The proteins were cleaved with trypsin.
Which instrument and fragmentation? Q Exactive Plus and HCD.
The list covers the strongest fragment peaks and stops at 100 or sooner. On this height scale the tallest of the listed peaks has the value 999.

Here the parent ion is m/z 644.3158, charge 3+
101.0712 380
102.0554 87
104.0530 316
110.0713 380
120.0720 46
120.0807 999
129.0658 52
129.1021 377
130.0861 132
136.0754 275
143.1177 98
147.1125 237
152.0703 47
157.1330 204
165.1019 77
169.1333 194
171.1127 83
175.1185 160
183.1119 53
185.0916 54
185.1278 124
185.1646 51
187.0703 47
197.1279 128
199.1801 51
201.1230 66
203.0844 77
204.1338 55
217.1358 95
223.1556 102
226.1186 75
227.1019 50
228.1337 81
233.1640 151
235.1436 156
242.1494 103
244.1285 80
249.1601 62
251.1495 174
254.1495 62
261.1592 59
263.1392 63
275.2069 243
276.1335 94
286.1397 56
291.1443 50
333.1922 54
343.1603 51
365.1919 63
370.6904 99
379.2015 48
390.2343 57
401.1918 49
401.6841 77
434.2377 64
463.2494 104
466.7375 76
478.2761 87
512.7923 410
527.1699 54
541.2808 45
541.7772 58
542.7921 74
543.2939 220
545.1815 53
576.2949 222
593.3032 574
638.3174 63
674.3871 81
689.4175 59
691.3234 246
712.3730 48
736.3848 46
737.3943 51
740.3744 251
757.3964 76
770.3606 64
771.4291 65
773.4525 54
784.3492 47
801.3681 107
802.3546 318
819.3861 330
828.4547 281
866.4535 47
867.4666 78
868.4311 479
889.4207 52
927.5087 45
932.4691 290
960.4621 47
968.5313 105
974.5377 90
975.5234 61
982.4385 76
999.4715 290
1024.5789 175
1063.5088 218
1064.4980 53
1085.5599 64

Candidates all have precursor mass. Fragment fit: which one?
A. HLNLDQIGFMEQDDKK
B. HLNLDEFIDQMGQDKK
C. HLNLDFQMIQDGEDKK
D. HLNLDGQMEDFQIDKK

Candidate C, HLNLDFQMIQDGEDKK. b and y ion matches: 7 for A, 7 for B, 17 for C and 7 for D.

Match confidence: secure, 99%
Peak annotations:
147.1125 y1
275.2069 y2
390.2343 y3
576.2949 y5
691.3234 y6
819.3861 y7
932.4691 y8
466.7375 y8^2+
1063.5088 y9
251.1495 b2
365.1919 b3
478.2761 b4
593.3032 b5
740.3744 b6
370.6904 b6^2+
868.4311 b7
999.4715 b8
129.1021 y1-18
130.0861 y1-17
801.3681 y7-18
802.3546 y7-17
401.1918 y7-18^2+
401.6841 y7-17^2+
982.4385 b8-17
223.1556 a2
712.3730 a6
638.3174 parent-18^3+
187.0703 GE internal
228.1337 LN internal
242.1494 IQ internal
244.1285 DK internal
276.1335 FQ internal
343.1603 NLD internal
101.0712 imm Q
102.0554 imm E
104.0530 imm M
110.0713 imm H
120.0807 imm F